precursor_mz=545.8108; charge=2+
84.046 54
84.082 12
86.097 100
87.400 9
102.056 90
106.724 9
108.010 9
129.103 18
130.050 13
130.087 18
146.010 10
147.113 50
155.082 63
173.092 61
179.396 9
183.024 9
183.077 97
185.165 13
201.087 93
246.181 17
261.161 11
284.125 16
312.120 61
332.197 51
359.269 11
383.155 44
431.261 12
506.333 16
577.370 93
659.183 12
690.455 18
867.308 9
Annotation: 147.113 = y1; 246.181 = y2; 359.269 = y3; 506.333 = y4; 577.370 = y5; 690.455 = y6; 201.087 = b2; 129.103 = y1-H2O; 130.087 = y1-NH3; 183.077 = b2-H2O; 312.120 = b3-H2O; 383.155 = b4-H2O; 102.056 = a1; 173.092 = a2; 261.161 = int FL; 332.197 = int IAF; 84.046 = immonium E-H2O; 84.082 = immonium K-NH3; 86.097 = immonium L/I
Interpretation: EAEAIAFLVK [near certain]
Calculated monoisotopic mass: 1089.6070 Da
Explained intensity: 83%
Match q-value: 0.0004
From protein: Major facilitator superfamily (MFS) profile domain-containing protein (SMACR_01480, A0A8S8ZND5)
Residues: 267-276

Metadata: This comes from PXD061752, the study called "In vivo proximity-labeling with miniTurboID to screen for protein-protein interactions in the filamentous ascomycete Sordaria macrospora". The biological material was derived from Sordaria macrospora. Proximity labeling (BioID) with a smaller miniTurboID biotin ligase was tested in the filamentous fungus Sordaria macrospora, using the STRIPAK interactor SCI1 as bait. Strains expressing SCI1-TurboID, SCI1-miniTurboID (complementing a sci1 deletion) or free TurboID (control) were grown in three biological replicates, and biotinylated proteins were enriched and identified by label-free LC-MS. The digest was prepared with trypsin. Which instrument? Q Exactive HF. Fragment peaks have been charge-reduced to 1+ wherever their charge could be determined.